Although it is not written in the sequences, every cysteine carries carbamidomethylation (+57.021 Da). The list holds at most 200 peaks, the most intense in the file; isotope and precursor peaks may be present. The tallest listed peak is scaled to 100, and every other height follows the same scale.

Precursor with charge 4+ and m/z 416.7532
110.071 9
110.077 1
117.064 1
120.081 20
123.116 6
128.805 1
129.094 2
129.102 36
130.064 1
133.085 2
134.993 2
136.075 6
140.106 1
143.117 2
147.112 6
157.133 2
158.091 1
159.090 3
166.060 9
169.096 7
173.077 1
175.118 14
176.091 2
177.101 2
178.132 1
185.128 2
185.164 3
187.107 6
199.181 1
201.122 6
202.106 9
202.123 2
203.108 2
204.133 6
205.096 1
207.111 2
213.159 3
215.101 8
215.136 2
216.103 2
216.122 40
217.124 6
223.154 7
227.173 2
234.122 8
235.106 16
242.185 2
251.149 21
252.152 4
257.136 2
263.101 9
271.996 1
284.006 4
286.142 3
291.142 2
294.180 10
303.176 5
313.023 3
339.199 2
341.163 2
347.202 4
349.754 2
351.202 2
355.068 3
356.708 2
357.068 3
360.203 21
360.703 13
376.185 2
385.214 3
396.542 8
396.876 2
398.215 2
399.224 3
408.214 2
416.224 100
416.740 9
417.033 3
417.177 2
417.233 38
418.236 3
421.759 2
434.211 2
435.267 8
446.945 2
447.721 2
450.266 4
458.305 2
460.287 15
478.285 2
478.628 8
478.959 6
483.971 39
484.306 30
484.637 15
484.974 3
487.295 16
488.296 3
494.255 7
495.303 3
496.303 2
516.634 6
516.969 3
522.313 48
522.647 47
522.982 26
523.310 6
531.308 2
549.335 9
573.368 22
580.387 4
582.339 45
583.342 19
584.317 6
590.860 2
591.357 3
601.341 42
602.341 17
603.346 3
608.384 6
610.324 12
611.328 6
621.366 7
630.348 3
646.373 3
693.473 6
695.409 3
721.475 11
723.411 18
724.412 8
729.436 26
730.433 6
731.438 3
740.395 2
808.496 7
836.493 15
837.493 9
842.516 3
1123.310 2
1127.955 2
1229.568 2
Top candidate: VDIRPQLLKNALQR
Estimated confidence: 0.99
Close rivals: n/a
Modifications: none | Monoisotopic mass: 1662.9893 Da | Precursor error: -3.4 ppm | Explained intensity: 32% | Backbone bonds with an ion: 9 of 13 | Organism: Homo sapiens | Neutral mass: 1662.984 Da | Stretches of unproven order: I3-R4, P5-L7, A11-L12
Ion assignments:
175.118: y1
303.176: y2
487.295: y4
601.341: y5
729.436: y6
842.516: y7
421.759: y7 2+
590.860: y10 2+
483.971: y12 3+
522.313: y13 3+
215.101: b2
158.091: y1-NH3
584.317: y5-NH3
356.708: y6-NH3 2+
187.107: a2
339.199: internal-PQL
495.303: internal-IRPQ
216.103: b2 isotope
484.306: y12 3+ isotope
484.637: y12 3+ 2nd isotope
484.974: y12 3+ 3rd isotope
488.296: y4 isotope
496.303: internal-IRPQ isotope
522.647: y13 3+ isotope
522.982: y13 3+ 2nd isotope
591.357: y10 2+ isotope
602.341: y5 isotope
603.346: y5 2nd isotope
730.433: y6 isotope
731.438: y6 2nd isotope

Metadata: Species of origin: Homo sapiens. Protease: trypsin. Fragmentation by HCD.